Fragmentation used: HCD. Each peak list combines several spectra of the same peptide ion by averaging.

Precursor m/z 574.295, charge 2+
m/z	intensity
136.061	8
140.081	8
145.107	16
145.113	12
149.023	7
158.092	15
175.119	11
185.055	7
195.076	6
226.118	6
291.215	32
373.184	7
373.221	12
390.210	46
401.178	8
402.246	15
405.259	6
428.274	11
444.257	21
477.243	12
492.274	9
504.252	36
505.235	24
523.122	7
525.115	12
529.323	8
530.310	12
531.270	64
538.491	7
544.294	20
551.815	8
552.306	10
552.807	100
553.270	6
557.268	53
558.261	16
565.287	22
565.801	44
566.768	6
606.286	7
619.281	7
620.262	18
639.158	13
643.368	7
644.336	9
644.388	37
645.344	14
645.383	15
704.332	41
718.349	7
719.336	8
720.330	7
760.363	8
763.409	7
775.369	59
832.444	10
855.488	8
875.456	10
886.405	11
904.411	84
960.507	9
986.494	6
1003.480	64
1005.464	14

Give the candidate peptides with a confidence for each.
[+144.1021]-VEAEAGGSGAR (firm, 99%)

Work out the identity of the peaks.
tag ion (145.107), y1-17 (158.092), y1 (175.119), y4-17 (373.184), b2 (373.221), y4 (390.210), b3 (444.257), y6 (504.252), y7-17 (558.261), p-18(2+) (565.287), b5 (644.336), y8 (704.332), y9 (775.369), y10-18 (886.405), y10 (904.411)

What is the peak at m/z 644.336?
It is b5 at m/z 644.336: the first 5 residues (VEAEA), charge 1+.

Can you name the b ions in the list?
b2, b3 and b5.